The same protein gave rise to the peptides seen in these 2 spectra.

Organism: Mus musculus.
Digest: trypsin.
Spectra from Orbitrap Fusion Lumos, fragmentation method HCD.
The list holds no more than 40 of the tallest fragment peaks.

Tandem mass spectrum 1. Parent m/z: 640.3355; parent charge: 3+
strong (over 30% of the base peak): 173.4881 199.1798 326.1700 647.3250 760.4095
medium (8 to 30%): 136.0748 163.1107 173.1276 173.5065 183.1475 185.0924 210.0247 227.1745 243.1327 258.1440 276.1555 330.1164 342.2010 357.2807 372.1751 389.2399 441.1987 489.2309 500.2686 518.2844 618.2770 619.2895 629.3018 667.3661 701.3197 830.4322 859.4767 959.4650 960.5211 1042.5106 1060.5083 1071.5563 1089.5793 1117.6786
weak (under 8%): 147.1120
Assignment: LLDPLDYETVIEELEK
Probability correct: 0.99
Peak assignments: 147.11 [y1], 276.16 [y2], 389.24 [y3], 518.28 [y4], 647.33 [y5], 760.41 [y6], 859.48 [y7], 960.52 [y8], 1089.58 [y9], 227.17 [b2], 342.20 [b3], 667.37 [b6], 830.43 [b7], 959.47 [b8], 1060.51 [b9], 258.14 [y2-H2O], 500.27 [y4-H2O], 629.30 [y5-H2O], 1071.56 [y9-H2O], 1042.51 [b9-H2O], 199.18 [a2], 243.13 [internal IE], 326.17 [internal LDP], 372.18 [internal IEE], 441.20 [internal DPLD], 489.23 [internal PLDY], 618.28 [internal PLDYE], 136.07 [immonium Y]

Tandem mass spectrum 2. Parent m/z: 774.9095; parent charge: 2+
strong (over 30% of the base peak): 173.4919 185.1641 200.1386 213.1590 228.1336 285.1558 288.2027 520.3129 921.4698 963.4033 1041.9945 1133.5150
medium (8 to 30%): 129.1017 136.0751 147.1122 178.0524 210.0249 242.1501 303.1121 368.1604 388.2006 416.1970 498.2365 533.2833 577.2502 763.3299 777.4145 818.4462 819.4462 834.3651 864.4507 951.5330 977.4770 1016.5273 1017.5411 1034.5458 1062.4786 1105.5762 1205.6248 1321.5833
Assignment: VLMGNIGSGAEPYIK
Probability correct: 0.99
Peak assignments: 147.11 [y1], 520.31 [y4], 777.41 [y7], 864.45 [y8], 921.47 [y9], 1034.55 [y10], 1205.62 [y12], 213.16 [b2], 129.10 [y1-H2O], 1016.53 [y10-H2O], 1017.54 [y10-NH3], 498.24 [b5-NH3], 185.16 [a2], 303.11 [internal MGN], 136.08 [immonium Y]
Apparently also in the isolation window: NLGMAVEAWDEEGK [z=2] - 228.13 [b2], 285.16 [b3], 416.20 [b4], 577.25 [y5], 763.33 [y6], 834.37 [y7], 963.40 [y8], 1062.48 [y9], 1133.52 [y10]

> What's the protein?
Dedicator of cytokinesis protein 10 (Dock10, Q8BZN6).